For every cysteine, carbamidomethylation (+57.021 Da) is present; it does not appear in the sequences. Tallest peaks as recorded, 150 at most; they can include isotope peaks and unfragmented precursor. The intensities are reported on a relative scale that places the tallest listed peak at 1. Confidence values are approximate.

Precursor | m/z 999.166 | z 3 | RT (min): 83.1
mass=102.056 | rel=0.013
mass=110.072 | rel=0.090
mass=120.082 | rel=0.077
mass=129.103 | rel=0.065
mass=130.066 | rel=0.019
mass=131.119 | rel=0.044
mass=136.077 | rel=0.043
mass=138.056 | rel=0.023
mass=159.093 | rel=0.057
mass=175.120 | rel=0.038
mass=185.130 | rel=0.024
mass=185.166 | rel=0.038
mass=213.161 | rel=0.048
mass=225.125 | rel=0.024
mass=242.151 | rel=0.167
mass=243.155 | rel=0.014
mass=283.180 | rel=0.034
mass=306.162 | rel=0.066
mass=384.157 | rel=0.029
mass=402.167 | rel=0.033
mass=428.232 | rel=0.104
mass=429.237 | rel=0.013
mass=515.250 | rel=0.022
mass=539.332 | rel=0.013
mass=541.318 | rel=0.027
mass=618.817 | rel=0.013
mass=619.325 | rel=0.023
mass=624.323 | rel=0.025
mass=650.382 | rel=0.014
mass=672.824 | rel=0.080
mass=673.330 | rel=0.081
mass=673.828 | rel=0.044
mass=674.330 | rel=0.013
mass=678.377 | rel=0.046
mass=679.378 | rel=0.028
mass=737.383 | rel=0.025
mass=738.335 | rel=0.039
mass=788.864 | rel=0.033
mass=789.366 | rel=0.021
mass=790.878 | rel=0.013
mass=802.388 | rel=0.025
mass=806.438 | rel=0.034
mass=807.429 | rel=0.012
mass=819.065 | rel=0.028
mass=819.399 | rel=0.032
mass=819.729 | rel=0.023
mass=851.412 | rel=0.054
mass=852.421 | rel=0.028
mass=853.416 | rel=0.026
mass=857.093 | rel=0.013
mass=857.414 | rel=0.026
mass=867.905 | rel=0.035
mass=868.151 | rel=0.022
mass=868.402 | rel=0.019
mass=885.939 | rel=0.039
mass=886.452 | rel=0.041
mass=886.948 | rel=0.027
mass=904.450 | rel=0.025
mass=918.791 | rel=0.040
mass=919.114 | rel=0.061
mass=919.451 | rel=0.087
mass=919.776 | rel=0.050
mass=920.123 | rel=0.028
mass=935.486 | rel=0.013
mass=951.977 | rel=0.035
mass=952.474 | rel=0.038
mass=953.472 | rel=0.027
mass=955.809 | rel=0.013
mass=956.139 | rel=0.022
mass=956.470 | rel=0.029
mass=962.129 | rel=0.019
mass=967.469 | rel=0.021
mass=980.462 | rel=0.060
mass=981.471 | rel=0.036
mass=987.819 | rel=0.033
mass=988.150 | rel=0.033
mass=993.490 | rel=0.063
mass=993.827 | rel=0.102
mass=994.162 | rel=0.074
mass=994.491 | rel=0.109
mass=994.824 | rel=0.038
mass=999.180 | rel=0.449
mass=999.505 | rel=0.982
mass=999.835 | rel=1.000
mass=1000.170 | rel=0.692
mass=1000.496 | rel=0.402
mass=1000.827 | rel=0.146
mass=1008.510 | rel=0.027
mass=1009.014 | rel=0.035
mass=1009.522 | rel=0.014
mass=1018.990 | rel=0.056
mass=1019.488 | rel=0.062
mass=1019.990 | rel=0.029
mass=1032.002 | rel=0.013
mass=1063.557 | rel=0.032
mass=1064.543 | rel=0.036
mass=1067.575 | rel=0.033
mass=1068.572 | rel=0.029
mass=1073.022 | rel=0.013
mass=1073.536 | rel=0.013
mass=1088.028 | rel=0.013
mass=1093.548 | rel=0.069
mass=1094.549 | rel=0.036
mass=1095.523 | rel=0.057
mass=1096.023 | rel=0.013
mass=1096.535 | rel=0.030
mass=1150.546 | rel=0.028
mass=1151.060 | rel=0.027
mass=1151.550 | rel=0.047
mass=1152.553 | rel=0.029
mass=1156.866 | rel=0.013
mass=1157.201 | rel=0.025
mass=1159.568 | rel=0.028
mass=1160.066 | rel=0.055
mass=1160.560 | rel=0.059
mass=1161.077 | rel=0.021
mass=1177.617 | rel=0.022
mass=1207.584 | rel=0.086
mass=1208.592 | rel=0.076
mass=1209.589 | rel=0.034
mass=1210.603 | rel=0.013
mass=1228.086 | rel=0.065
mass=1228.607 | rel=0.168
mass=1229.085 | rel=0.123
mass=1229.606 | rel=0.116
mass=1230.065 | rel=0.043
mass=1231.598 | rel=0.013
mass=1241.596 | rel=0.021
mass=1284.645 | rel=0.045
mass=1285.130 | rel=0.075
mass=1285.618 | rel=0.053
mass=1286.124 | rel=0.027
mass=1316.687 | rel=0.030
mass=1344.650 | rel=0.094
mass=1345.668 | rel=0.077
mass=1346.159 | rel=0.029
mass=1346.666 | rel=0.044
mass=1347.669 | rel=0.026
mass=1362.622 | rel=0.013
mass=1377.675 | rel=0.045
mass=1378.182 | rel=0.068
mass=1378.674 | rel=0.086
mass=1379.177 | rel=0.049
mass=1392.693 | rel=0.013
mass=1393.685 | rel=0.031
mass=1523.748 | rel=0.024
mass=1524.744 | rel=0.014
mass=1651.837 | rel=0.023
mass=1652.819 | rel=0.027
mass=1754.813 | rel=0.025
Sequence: LQWLHQQELSEMKHNLELTMAEMR [almost certain, 99%]
Mods: none; Calculated monoisotopic mass: 2994.4514 Da; Matched intensity: 30%; Protein: MYND-type zinc finger-containing chromatin reader ZMYND8 (ZMYND8, Q9ULU4); Position in protein: 970-993; Precursor neutral mass: 2994.476 Da; Order not shown by the fragments: L1-Q2, Q7-E8, L9-E11, T19-E22
Matched peaks:
175.120  y1 +R
306.162  y2 +M
738.335  y6
851.412  y7 +L
980.462  y8 +E
1093.548  y9 +L
1207.584  y10 +N
1344.650  y11 +H
672.824  y11^2+
802.388  y13^2+ +MK
1095.523  y18^2+
1159.568  y19^2+ +Q
1228.086  y20^2+ +H
1284.645  y21^2+ +L
1377.675  y22^2+ +W
242.151  b2 +LQ
428.232  b3 +W
541.318  b4 +L
678.377  b5 +H
806.438  b6 +Q
1063.557  b8 +QE
1392.693  b11 +LSE
1523.748  b12 +M
1651.837  b13 +K
951.977  b15^2+ +HN
1008.510  b16^2+ +L
1073.022  b17^2+ +E
1150.546  y19-H2O^2+
225.125  b2-NH3
885.939  b14-H2O^2+
1064.543  b17-NH3^2+
650.382  a5
993.490  p-NH3^3+
102.056  Imm-E
110.072  Imm-H
159.093  Imm-W
243.155  b2 iso1
429.237  b3 iso1
673.330  y11^2+ iso1
673.828  y11^2+ iso2
674.330  y11^2+ iso3
679.378  b5 iso1
852.421  y7 iso1
952.474  b15^2+ iso1
981.471  y8 iso1
993.827  p-NH3^3+ iso1
994.162  p-NH3^3+ iso2
994.491  p-NH3^3+ iso3
1009.014  b16^2+ iso1
1009.522  b16^2+ iso2
1094.549  y9 iso1
1096.023  y18^2+ iso1
1160.066  y19^2+ iso1
1160.560  y19^2+ iso2
1208.592  y10 iso1
1209.589  y10 iso2
1378.182  y22^2+ iso1
1378.674  y22^2+ iso2
1379.177  y22^2+ iso3
1524.744  b12 iso1

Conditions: Sample source (organism): Homo sapiens. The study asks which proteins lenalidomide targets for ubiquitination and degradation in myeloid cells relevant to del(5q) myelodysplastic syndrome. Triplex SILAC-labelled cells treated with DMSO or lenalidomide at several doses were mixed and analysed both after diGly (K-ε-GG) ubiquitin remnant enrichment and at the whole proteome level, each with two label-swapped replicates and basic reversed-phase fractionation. The sample: extract: whole proteome; method: triplex SILAC (light/medium/heavy), basic reversed-phase fractionation, Q Exactive; silac mix: light DMSO, medium lenalidomide 1 uM, heavy lenalidomide 10 uM; fraction: 23. The peptides come from proteins digested with trypsin. Fragmentation: HCD.